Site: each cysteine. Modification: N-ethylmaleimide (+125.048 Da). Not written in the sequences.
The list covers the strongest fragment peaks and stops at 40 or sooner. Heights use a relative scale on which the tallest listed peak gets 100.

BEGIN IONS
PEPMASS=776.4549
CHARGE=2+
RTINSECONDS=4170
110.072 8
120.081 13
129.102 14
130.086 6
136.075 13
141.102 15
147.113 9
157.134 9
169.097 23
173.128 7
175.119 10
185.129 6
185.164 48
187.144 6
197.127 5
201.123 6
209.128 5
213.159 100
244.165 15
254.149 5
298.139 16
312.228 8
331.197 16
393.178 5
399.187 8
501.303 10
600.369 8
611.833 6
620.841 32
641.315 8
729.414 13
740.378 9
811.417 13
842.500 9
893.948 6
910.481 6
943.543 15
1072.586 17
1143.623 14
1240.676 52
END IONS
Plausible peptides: {"VLVPAETLEVAVSPK": 0.99}
Error: +2.1 ppm
Share of listed intensity explained: 79%
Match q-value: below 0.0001
Protein: Nascent polypeptide associated complex subunit alpha (Naca, M0R9L0)
Annotation: y_1 = 147.113 | y_2 = 244.165 | y_3 = 331.197 | y_5 = 501.303 | y_6 = 600.369 | y_7 = 729.414 | y_8 = 842.500 | y_9 = 943.543 | y_10 = 1072.586 | y_11 = 1143.623 | y_12 = 1240.676 | y_12(2+) = 620.841 | b_2 = 213.159 | b_3 = 312.228 | y_1-18 = 129.102 | y_1-17 = 130.086 | y_12-18(2+) = 611.833 | a_2 = 185.164 | int PA-28 = 141.102 | int PA = 169.097 | int VP = 197.127 | int PAE = 298.139 | int PAET = 399.187 | int PAETLE = 641.315

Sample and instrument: Source species: Rattus norvegicus. Experimental condition: material: cardiac mitochondria; treatment: ex vivo ischemia-reperfusion; medium: hyperglycemic Krebs-Henseleit buffer. The peptides result from digestion with trypsin. The spectra were recorded on Q Exactive HF.